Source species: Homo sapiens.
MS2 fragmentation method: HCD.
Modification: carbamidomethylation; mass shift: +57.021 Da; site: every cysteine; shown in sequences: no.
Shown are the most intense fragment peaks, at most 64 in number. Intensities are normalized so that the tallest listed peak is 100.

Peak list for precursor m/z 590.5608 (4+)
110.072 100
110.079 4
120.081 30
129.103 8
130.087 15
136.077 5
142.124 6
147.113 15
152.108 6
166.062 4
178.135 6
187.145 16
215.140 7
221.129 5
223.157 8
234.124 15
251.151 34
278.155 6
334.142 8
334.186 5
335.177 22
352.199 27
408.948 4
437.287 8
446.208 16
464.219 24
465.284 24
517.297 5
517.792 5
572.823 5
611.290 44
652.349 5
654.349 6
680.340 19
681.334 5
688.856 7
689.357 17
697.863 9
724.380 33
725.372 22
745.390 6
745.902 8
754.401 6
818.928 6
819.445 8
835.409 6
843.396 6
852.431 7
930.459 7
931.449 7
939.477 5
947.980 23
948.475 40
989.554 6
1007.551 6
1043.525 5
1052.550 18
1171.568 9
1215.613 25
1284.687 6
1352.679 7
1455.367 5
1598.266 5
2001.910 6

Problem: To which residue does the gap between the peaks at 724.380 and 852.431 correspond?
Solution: The distance between the peaks is 128.051, which fits the residue mass of glutamine (Q), 128.059.

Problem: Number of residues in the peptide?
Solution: It has 21 residues.

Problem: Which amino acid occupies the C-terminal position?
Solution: Lysine, K.

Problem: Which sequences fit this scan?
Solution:
- LTLHPASSSLHYSLQLFEGMK - 98%

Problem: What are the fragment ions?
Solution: 110.072 [immonium H] | 120.081 [immonium F] | 129.103 [y1-H2O] | 130.087 [y1-NH3] | 136.077 [immonium Y] | 147.113 [y1] | 187.145 [a2] | 215.140 [b2] | 223.157 [internal-LH-CO] | 251.151 [internal-LH] | 278.155 [y2] | 334.142 [internal-FEG] | 335.177 [y3] | 352.199 [internal-TLH] | 437.287 [a4] | 446.208 [y4-H2O] | 464.219 [y4] | 465.284 [b4] | 611.290 [y5] | 654.349 [b12^2+] | 688.856 [b13-H2O^2+] | 697.863 [b13^2+] | 724.380 [y6] | 745.390 [b14-H2O^2+] | 754.401 [b14^2+] | 835.409 [y7-NH3] | 852.431 [y7] | 939.477 [y17-NH3^2+] | 947.980 [y17^2+] | 948.475 [y17^2+ isotope] | 989.554 [b10-H2O] | 1007.551 [b10] | 1052.550 [y9] | 1215.613 [y10] | 1352.679 [y11]

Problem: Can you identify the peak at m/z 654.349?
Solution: What appears at m/z 654.349 is b12^2+, namely the first 12 residues (LTLHPASSSLHY), charge 2+.